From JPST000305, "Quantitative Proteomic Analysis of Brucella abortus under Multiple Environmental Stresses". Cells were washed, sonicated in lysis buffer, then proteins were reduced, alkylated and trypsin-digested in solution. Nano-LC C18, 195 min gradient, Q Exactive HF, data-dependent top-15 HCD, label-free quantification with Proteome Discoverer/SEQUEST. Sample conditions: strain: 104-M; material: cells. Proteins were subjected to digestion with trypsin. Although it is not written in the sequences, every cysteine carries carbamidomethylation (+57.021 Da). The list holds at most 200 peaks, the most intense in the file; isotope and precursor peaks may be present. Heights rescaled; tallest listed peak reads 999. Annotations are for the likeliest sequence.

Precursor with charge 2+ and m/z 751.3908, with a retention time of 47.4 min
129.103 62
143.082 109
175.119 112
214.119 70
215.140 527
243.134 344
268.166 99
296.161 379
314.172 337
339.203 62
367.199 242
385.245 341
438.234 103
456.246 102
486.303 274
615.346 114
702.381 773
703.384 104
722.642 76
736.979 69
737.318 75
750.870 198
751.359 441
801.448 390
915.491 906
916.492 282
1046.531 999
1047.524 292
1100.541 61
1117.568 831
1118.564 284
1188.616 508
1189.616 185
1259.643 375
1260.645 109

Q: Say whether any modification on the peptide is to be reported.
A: None to report.

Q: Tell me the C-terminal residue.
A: Arginine (R)

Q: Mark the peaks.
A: 175.119 y1, 486.303 y4, 615.346 y5, 702.381 y6, 801.448 y7, 915.491 y8, 1046.531 y9, 1117.568 y10, 1188.616 y11, 1259.643 y12, 243.134 b2, 314.172 b3, 456.246 b5, 1100.541 y10-NH3, 296.161 b3-H2O, 367.199 b4-H2O, 438.234 b5-H2O, 215.140 a2, 143.082 int(AA), 214.119 int(NV), 703.384 y6 isotope, 916.492 y8 isotope, 1118.564 y10 isotope, 1189.616 y11 isotope, 1260.645 y12 isotope

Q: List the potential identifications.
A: ELAAAMNVSETPIR
Confidence: 0.99

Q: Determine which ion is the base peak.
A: Ion: y9. m/z: 1046.531. Corresponds to the last 9 residues (MNVSETPIR), charge 1+.

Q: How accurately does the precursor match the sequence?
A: By calculation the m/z is 751.3876, which means an error of +4.3 ppm.

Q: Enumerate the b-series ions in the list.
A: b2, b3 and b5.

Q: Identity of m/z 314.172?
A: That peak, m/z 314.172, is b3: the first 3 residues (ELA), charge 1+.